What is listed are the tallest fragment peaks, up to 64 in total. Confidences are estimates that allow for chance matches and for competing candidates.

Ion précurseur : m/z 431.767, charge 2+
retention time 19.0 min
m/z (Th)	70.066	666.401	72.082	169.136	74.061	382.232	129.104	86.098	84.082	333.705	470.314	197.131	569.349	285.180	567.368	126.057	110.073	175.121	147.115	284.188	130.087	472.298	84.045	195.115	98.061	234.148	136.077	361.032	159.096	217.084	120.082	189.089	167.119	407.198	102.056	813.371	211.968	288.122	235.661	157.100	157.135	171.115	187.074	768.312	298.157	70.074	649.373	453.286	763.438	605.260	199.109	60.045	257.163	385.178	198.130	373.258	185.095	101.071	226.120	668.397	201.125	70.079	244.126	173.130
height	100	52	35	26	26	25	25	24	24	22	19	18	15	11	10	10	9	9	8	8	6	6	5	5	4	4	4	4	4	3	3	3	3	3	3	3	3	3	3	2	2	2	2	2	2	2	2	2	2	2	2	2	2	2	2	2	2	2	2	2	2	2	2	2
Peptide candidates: {"VPPPPTVR": "70%", "VPPPTPVR": "25%"}
More than one peptide fits the precursor and some of the fragments.
Observed mass: 861.519 Da
Fragment ions for the leading candidate:
70.07,Imm-P
666.40,y6
72.08,Imm-V
169.14,a2
74.06,Imm-T
382.23,y7++
333.71,y6++
197.13,b2
569.35,y5
285.18,y5++
175.12,y1
472.30,y4
195.12,int(PP)
167.12,int(PP-CO)
171.12,int(PT-CO)
649.37,y6-NH3
199.11,int(PT)
257.16,y2-NH3
201.13,int(TV)
173.13,int(TV-CO)

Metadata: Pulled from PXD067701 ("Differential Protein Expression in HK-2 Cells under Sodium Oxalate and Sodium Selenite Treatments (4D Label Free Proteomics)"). The specimen is from Homo sapiens. Conditions of this sample: strain: HK-2; material: cells; treatment: sodium oxalate. Enzyme used for proteolysis: trypsin. The instrument was Q Exactive, and the fragmentation method was HCD.